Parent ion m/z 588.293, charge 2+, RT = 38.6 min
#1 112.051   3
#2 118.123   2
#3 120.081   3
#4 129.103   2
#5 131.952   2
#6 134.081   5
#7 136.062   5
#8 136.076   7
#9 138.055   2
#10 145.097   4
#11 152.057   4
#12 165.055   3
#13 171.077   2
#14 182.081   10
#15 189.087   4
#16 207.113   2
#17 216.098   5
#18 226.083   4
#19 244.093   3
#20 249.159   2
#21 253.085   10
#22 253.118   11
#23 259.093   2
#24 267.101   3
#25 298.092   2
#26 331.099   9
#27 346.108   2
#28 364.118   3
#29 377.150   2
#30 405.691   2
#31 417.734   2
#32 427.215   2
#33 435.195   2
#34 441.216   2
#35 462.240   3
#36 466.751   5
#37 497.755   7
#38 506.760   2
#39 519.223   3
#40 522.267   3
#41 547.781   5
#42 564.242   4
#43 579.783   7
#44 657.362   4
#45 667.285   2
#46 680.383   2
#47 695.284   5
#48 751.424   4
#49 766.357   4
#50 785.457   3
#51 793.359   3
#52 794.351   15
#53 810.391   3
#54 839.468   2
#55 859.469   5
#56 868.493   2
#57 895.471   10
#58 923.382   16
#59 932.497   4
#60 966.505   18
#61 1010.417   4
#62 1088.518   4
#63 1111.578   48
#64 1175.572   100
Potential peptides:
1) NEM(ox)KKYIAY (0.99)
Molecular formula: C53H82N12O16S
Explained intensity: 45%
From protein: Collagen alpha-3(VI) chain (COL6A3, P12111)
Protein's organism: Homo sapiens
Precursor neutral mass: 1174.571 Da
Residues the ladder does not order: N1-E2, K5-Y6
Matched peaks:
136.076	imm Y
182.081	y1
216.098	a2
226.083	b2-H2O
244.093	b2
253.118	y2
405.691	b6++
462.240	b7++
466.751	y7++
497.755	b8++
519.223	b4
522.267	y8-H2O++
579.783	precursor-NH3++
657.362	y5
785.457	y6
793.359	b6-NH3
859.469	b7-CH4SO
868.493	y7-CH4SO
932.497	y7
1175.572	precursor

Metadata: Derived from Homo sapiens. Protease treatment was omitted before the peptides were measured. Instrument used: Orbitrap Ascend.